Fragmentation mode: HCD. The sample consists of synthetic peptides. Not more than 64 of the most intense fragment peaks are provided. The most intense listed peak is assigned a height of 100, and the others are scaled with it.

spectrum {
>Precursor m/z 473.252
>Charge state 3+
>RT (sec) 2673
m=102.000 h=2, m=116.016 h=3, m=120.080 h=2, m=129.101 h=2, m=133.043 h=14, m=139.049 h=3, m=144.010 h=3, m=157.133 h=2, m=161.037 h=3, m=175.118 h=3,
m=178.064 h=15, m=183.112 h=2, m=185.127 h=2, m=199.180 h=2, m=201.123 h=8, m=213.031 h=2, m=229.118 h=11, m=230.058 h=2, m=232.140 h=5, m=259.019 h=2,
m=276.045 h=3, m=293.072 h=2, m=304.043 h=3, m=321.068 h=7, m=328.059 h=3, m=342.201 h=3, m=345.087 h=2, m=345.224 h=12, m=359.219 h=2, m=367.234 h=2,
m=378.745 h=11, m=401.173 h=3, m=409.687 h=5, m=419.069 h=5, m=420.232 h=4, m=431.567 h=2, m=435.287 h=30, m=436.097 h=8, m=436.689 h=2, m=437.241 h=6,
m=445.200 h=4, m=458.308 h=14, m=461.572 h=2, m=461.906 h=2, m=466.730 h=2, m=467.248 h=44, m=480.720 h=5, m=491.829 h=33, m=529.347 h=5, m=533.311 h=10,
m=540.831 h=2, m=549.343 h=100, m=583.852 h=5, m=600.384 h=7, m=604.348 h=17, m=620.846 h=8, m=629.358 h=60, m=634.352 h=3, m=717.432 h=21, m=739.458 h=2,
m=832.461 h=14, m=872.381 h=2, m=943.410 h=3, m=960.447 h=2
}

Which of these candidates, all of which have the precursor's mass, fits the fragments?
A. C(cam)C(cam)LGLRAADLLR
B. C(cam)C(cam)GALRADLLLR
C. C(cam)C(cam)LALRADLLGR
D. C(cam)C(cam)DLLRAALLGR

D (C(cam)C(cam)DLLRAALLGR). In terms of matched b and y ions, the counts are 4 for A, 4 for B, 9 for C and 17 for D.

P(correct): 0.99
Ion assignments: 549.343: y10++, 629.358: y11++, 467.248: prec-H2O+++, 491.829: y9++, 435.287: y8++, 458.308: y4, 133.043: a1, 345.224: y3, 378.745: y7++, 229.118: int(DL), 201.123: int(DL-CO), 620.846: y11-NH3++, 436.097: b3, 321.068: b2, 600.384: y6, 409.687: b6++, 529.347: y5, 232.140: y2, 480.720: b8++, 445.200: b7++, 401.173: b6-NH3++, 342.201: int(DLL), 175.118: y1, 943.410: b8-NH3, 436.689: b7-NH3++, 872.381: b7-NH3, 293.072: a2, 157.133: int(AL-CO), 540.831: y10-NH3++, 960.447: b8, 185.127: int(AL), 739.458: y7-NH3